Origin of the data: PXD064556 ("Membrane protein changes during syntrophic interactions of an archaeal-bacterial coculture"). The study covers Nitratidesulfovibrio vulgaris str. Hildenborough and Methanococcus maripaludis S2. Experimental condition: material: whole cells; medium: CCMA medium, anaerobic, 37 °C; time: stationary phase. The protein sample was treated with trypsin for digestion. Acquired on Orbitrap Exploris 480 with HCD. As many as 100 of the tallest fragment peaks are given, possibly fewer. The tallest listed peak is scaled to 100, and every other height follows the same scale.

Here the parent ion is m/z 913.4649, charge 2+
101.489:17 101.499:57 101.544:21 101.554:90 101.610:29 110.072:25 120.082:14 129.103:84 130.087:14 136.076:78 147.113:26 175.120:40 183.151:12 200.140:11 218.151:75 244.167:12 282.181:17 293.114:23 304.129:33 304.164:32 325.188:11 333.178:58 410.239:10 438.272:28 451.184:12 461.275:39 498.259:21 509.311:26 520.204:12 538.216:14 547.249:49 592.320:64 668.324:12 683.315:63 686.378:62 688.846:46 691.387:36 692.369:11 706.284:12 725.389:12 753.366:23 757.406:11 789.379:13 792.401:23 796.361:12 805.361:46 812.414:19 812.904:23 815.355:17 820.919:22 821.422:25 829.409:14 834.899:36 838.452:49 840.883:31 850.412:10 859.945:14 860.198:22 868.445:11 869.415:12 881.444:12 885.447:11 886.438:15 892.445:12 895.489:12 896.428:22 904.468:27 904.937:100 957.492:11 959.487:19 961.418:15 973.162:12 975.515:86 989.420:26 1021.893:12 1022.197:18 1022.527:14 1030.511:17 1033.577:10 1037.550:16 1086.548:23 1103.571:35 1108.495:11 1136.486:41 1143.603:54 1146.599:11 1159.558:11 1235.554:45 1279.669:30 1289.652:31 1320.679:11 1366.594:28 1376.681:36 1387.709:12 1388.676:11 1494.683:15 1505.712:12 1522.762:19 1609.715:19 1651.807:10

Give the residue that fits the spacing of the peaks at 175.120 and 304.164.
That is a gap of 129.044, so it matches glutamate (E) (residue mass 129.043).

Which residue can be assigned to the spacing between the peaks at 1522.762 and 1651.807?
The separation is 129.045, consistent with glutamate (E) at residue mass 129.043.

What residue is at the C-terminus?
That is arginine (R).

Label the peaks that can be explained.
y1	175.12
y2	304.16
y5	547.25
y7	789.38
y9	959.49
y10	1030.51
y11	1143.60
y15^2+	820.92
b6	683.32
b10	1037.55
b12	1279.67
b15	1522.76
b16	1651.81
y15-17^2+	812.41
b8-17	850.41
b14-17	1376.68
b14-17^2+	688.85
b15-17^2+	753.37
parent-17^2+	904.94
y15^2+ isotope	821.42

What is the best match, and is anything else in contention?
  ANPREDLAAVLEGGEER | very strong, 99%

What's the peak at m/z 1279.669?
The ion b12 accounts for m/z 1279.669: the first 12 residues (ANPREDLAAVLE), charge 1+.

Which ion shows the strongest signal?
m/z 904.937 is labelled parent-17^2+, which refers to the whole peptide after loss of ammonia.